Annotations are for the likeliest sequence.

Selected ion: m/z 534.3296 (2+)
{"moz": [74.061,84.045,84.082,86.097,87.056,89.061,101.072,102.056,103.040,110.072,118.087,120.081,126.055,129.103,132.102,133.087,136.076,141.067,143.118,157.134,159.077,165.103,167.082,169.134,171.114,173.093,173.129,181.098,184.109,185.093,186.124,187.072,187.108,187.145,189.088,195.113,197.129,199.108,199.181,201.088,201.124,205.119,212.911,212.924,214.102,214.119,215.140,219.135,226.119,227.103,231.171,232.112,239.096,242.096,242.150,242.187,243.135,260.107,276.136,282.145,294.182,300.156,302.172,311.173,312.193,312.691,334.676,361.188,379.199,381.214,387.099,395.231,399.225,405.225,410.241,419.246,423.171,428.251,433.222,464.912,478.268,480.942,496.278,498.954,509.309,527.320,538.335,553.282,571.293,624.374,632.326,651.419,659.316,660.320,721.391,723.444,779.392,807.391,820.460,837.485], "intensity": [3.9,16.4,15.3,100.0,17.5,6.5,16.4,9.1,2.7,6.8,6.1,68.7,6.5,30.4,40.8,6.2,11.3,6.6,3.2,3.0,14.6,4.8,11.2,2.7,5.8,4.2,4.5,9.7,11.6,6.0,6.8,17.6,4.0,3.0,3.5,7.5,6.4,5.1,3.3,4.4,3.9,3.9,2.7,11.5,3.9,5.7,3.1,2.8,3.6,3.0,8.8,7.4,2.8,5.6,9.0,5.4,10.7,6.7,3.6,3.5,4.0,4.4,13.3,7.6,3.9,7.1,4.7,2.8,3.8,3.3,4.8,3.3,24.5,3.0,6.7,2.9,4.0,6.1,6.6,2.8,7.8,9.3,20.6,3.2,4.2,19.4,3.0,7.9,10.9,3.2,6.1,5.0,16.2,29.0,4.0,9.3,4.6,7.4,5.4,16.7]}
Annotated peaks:
m/z 132.102: y1 +L
m/z 231.171: y2 +V
m/z 187.072: b2 +GE
m/z 300.156: b3 +I
m/z 428.251: b4 +K
m/z 527.320: b5 +V
m/z 624.374: b6 +P
m/z 312.691: b6++
m/z 723.444: b7 +V
m/z 837.485: b8 +N
m/z 419.246: b8++
m/z 282.145: b3-H2O
m/z 410.241: b4-H2O
m/z 509.309: b5-H2O
m/z 820.460: b8-NH3
m/z 159.077: a2
m/z 311.173: internal PVN
m/z 84.045: imm. E-H2O
m/z 84.082: imm. K-NH3
m/z 86.097: imm. L/I
m/z 87.056: imm. N
m/z 102.056: imm. E
Best match: GEIKVPVNVL, very high
Molecular formula: C49H86N12O14 | Monoisotopic mass: 1066.6386 Da | Error: +5.6 ppm | From protein: Ras GTPase-activating protein 2 (RASA2, Q15283) | Position in protein: 270-279 | Species: Homo sapiens | Residues whose order the peaks leave open: G1-E2

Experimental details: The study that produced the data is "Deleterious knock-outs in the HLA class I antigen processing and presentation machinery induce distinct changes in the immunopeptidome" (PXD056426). The sample was taken from Homo sapiens. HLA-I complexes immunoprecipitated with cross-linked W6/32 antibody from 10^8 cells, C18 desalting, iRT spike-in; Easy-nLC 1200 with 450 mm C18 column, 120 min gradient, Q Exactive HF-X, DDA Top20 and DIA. No protease was used to prepare these peptides. The method of fragmentation was HCD.